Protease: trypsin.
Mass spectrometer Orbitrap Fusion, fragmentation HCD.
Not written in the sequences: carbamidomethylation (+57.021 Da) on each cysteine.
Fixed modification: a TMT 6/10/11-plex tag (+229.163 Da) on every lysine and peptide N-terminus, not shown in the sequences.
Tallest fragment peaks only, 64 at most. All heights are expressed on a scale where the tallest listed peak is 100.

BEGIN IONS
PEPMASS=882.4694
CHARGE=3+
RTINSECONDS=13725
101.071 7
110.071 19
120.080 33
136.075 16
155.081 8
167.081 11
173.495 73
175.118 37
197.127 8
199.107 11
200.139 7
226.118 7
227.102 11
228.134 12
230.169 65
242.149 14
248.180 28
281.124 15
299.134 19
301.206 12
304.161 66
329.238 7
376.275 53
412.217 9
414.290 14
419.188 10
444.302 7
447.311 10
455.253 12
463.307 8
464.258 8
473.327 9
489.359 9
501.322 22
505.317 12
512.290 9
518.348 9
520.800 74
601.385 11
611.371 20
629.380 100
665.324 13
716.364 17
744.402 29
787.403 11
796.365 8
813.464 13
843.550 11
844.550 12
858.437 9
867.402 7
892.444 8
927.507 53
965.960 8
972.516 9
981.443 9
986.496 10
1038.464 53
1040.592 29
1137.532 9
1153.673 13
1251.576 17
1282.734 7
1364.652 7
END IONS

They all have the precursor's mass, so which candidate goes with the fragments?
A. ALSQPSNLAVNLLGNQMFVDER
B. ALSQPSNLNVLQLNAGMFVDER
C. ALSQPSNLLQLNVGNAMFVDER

C, namely ALSQPSNLLQLNVGNAMFVDER.

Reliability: near certain
Matched peaks: b4 (629.380) | y2 (304.161) | intact tag (230.169) | b7 (927.507) | y9 (1038.464) | y1 (175.118) | immonium F (120.080) | b8 (1040.592) | b3 (501.322) | b4-H2O (611.371) | internal PSN (299.134) | y11 (1251.576) | internal PSN-H2O (281.124) | b2 (414.290) | internal LQ (242.149) | b6 (813.464) | y5 (665.324) | b9 (1153.673) | b1 (301.206) | internal NL (228.134) | a4 (601.385) | y3 (419.188) | a3 (473.327) | y10 (1137.532) | internal PSNL (412.217) | y8 (981.443) | y6 (796.365) | y7 (867.402) | internal NL-CO (200.139) | y12 (1364.652) | immonium Q (101.071) | internal QP (226.118)